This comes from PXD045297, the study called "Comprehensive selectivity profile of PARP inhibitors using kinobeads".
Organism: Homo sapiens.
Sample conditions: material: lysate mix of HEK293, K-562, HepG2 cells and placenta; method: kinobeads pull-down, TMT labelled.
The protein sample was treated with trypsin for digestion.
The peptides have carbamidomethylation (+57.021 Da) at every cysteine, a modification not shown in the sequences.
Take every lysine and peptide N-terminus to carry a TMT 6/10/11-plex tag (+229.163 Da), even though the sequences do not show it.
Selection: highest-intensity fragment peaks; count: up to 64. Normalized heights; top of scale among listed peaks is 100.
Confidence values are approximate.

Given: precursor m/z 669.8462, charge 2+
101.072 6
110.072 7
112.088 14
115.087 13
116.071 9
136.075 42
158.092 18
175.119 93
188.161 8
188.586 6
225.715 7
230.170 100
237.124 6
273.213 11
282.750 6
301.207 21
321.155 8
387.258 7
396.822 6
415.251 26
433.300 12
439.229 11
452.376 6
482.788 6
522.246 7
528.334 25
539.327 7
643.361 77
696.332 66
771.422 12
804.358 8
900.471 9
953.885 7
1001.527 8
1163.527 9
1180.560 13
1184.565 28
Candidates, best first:
  ANIDQETYR | 99%
Mods: only the fixed ones
Calculated monoisotopic mass: 1337.6778 Da
Mass error: +0.0 ppm
Backbone bonds with an ion: 7 of 8
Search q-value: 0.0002
Protein match: Protein-tyrosine kinase 2-beta (PTK2B, Q14289)
Specificity: one end was not made by the enzyme
Order not fixed by the main ion series: T7-Y8
Explained peaks:
101.072,imm Q
112.088,imm R-NH3
136.075,imm Y
158.092,y1-NH3
175.119,y1
230.170,tag ion
273.213,a1
301.207,b1
321.155,y2-NH3
387.258,a2
415.251,b2
439.229,y3
528.334,b3
643.361,b4
696.332,y5
771.422,b5
900.471,b6